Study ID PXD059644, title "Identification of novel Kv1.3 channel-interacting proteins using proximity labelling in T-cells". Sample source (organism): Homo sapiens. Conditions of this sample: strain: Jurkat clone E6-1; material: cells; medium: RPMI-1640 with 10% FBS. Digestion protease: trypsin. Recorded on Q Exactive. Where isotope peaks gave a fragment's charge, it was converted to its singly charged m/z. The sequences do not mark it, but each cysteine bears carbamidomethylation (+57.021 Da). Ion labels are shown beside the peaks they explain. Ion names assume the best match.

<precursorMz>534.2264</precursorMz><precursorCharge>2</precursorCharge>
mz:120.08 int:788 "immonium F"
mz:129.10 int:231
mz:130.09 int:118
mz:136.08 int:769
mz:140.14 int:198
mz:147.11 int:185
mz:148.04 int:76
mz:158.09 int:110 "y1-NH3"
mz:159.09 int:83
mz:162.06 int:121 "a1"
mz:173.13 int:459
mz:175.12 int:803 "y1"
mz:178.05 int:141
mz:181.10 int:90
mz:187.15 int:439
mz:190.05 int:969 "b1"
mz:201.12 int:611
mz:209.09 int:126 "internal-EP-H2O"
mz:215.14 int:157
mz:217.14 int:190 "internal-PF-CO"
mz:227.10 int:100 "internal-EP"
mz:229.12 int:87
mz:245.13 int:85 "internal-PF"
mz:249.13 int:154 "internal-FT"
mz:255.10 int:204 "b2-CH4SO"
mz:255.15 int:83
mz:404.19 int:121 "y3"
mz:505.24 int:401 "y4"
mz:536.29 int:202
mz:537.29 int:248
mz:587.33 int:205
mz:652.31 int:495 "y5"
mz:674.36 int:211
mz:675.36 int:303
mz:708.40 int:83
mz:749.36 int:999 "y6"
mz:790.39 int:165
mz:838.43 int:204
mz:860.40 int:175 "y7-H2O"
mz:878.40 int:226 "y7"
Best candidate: (ac)-M(ox)EPFTNDR, high
Mods: acetylation on the N-terminus and oxidation on M1
Precursor error: -0.7 ppm
Share of listed intensity explained: 53%
Cleavages seen: 6 of 7
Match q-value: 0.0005
Source protein: Leucyl-cystinyl aminopeptidase (LNPEP, Q9UIQ6)
Position in protein: 1-8
Residues whose order the peaks leave open: N6-D7